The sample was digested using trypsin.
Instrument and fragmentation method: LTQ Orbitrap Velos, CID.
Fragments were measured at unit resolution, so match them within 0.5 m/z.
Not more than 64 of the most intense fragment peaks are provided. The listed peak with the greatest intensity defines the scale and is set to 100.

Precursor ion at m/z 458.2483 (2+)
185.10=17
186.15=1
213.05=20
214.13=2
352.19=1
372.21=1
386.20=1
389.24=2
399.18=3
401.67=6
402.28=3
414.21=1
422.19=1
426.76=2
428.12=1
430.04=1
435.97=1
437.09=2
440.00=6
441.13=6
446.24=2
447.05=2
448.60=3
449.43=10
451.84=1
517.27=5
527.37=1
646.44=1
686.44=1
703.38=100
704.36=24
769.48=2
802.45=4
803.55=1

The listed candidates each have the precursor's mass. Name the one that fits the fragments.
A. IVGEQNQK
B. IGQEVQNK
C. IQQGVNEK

IVGEQNQK, listed as A.

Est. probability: 99%
Ions assigned:
- y4, 517.27
- y6, 703.38
- y7, 802.45
- y7++, 401.67
- b2, 213.05
- b4, 399.18
- a2, 185.10
- p-H2O++, 449.43
- y6 isotope, 704.36
- y7 isotope, 803.55